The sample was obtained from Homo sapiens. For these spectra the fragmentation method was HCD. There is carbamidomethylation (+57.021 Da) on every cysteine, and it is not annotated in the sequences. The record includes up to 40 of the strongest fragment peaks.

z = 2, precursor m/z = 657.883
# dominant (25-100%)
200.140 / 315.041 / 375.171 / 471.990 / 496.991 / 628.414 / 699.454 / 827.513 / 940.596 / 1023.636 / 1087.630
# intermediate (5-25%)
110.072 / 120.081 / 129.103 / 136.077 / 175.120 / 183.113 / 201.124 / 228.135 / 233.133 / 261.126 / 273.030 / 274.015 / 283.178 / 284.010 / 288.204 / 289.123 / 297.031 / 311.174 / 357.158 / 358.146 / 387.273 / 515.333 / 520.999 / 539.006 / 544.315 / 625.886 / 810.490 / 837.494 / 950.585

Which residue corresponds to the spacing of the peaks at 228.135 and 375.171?
Measured gap 147.036 versus residue mass 147.035: a match to methionine (M) with oxidation.

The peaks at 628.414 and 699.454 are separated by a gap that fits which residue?
With a residue mass of 71.037, alanine (A) matches the gap of 71.040.

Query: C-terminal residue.
Arginine, i.e. R.

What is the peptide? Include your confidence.
- NLM[+15.9949]IQAIQVLR 0.99

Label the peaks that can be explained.
- 175.120: y_1
- 288.204: y_2
- 387.273: y_3
- 515.333: y_4
- 628.414: y_5
- 699.454: y_6
- 827.513: y_7
- 940.596: y_8
- 1087.630: y_9
- 544.315: y_9^2
- 228.135: b_2
- 375.171: b_3
- 810.490: y_7-17
- 1023.636: y_9-64
- 311.174: b_3-64
- 357.158: b_3-18
- 358.146: b_3-17
- 200.140: a_2
- 625.886: precursor-64^2
- 233.133: internal-LM[+15.9949]-28
- 261.126: internal-LM[+15.9949]

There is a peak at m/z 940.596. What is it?
That peak, m/z 940.596, is y_8: the last 8 residues (IQAIQVLR), charge 1+.

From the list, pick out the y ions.
y1, y2, y3, y4, y5, y6, y7, y8 and y9.

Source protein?
Putative homeobox protein Meis3-like 1 (MEIS3P1, A6NDR6), residues 47 to 57 (other genes whose proteins hold it: 4).